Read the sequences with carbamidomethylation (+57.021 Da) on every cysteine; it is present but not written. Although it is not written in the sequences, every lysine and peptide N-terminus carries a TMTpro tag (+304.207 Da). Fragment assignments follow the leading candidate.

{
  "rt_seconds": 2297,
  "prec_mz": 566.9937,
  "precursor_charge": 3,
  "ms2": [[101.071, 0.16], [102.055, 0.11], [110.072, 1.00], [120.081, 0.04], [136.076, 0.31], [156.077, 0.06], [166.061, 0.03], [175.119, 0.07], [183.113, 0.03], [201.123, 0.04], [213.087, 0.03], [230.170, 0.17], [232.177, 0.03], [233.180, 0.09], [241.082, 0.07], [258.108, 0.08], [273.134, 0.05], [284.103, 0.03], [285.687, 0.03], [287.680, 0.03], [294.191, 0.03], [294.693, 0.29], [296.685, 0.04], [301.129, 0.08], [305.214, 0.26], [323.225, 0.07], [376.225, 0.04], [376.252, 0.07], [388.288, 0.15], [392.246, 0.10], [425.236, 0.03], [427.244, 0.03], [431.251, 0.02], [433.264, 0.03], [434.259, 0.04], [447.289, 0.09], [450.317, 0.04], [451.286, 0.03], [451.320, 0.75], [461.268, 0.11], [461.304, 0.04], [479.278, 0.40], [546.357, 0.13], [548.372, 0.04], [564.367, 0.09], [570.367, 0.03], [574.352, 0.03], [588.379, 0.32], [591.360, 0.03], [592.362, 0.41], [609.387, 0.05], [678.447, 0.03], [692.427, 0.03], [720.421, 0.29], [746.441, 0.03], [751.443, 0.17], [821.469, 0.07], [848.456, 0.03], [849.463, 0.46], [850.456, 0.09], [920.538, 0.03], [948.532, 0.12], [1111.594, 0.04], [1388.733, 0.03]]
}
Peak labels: imm(Q) (101.071); imm(E) (102.055); imm(H) (110.072); imm(Y) (136.076); internal SL-H2O (183.113); internal SL (201.123); internal QE (258.108); internal YH-CO (273.134); y2^2 (294.693); internal YH (301.129); tag ion (305.214); y3^2 (376.225); b1 (392.246); a2 (451.286); y1 (451.320); b2-H2O (461.268); b2 (479.278); a3 (564.367); y2-H2O (570.367); b3-H2O (574.352); y2 (588.379); b3 (592.362); a4 (692.427); b4 (720.421); y3 (751.443); a5 (821.469); b5 (849.463); a6 (920.538); b6 (948.532); b7 (1111.594)
Peptide: SSLQEVYHK (99%)
Formula: C64[13C]14H125N15[15N]4O22
Backbone bonds with an ion: 8 of 8
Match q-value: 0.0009
Protein: Proteasome subunit alpha type-5 (PSMA5, P28066)
Position in protein: 179-187
Organism: Homo sapiens
Neutral mass: 1697.959 Da
Specificity: one end was not made by the enzyme

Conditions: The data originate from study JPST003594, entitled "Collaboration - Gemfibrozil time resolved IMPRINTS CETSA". The material is from Homo sapiens. Sample details: strain: PC3; fraction: 12. The proteins underwent trypsin digestion. MS/MS on Q Exactive, fragmentation by HCD.